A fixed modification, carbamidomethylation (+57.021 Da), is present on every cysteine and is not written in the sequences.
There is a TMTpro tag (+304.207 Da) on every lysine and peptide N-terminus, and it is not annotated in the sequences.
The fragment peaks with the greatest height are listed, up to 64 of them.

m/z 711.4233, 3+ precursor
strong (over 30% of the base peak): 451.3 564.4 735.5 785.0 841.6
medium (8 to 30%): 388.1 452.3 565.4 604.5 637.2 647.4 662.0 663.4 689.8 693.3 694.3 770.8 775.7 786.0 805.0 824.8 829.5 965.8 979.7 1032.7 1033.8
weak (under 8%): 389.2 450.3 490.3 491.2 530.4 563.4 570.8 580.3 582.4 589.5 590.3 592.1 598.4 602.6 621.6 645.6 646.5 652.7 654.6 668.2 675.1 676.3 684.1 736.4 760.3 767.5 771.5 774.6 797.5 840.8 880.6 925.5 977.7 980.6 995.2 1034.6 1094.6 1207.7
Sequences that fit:
1. VISYLVDLDM(+15.99)VLK - very strong, 99%
Mods: oxidation on M10
Molecular formula: C86[13C]14H168N16[15N]4O27S
Calculated monoisotopic mass: 2131.2460 Da
Share of listed intensity explained: 54%
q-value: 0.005
Protein's organism: Homo sapiens
Neutral mass: 2131.248 Da
Order not fixed by the main ion series: V1-Y4
Labelled peaks:
451.3	y1
564.4	y2
663.4	y3
925.5	y5
767.5	b4
880.6	b5
979.7	b6
490.3	b6^2+
1094.6	b7
1207.7	b8
662.0	b9^2+
735.5	b10^2+
785.0	b11^2+
841.6	b12^2+
646.5	y3-NH3
604.5	b8^2+ or b3
452.3	y1 M+1
565.4	y2 M+1
980.6	b6 M+1

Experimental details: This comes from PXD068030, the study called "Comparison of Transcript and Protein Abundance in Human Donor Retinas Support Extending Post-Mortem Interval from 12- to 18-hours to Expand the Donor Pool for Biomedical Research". The biological material was derived from Homo sapiens. The study tested whether extending the post-mortem interval from 12 to 18 hours changes transcript and protein abundance in human donor retinas. Paired eyes from 7 donors were used: the right eye retina was preserved at 12 hours and the left eye at 18 hours. Proteins were measured by TMTpro 16-plex quantitative proteomics, with all samples in one multiplex split into high-pH fractions. Conditions of this sample: material: retina (macular punch inferior to fovea); mixed in multiplex: post-mortem interval 12 h and 18 h, 7 donors; fraction: high pH fraction 33% acetonitrile. The peptides result from digestion with trypsin. Which instrument and fragmentation? Orbitrap Eclipse and CID. MS2 resolution: low (0.5 m/z tolerance).